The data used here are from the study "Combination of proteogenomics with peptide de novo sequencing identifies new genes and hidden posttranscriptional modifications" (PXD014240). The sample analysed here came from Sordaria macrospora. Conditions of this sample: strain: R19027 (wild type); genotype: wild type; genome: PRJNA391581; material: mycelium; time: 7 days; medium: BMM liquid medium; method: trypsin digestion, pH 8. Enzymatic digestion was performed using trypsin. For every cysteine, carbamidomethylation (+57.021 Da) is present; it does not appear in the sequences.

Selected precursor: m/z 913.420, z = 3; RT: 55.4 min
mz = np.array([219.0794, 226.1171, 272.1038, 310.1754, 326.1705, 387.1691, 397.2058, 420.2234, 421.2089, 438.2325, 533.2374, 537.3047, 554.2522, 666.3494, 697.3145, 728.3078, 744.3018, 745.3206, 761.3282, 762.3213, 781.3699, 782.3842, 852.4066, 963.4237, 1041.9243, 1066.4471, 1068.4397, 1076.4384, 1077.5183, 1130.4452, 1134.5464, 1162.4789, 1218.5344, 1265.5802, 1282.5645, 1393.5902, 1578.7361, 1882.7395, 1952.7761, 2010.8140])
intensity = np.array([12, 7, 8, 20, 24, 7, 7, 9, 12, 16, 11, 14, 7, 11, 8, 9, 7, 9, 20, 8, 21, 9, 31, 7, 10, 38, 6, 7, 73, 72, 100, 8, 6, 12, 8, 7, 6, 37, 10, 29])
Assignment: M[+15.9949]ASVQGGNPLDASTQMGPQADEVQYK (99%)
PTMs: oxidation on M1 | Backbone bonds with an ion: 12 of 25 | Protein match: aldehyde dehydrogenase (NAD(+)) (SMACR_03900, A0A8S8ZNS5) | Protein positions: 315-340 | Taxon: Sordaria macrospora | Precursor neutral mass: 2737.238 Da
Fragment assignments: 219.0794 [b2], 226.1171 [int PQ], 310.1754 [y2], 326.1705 [int PLD], 387.1691 [b4-H2O], 397.2058 [int PLDA], 420.2234 [y3-H2O], 421.2089 [y3-NH3], 438.2325 [y3], 533.2374 [b5], 537.3047 [y4], 666.3494 [y5], 744.3018 [b8-NH3], 761.3282 [b8], 781.3699 [y6], 852.4066 [y7], 1077.5183 [y9], 1134.5464 [y10], 1265.5802 [y11]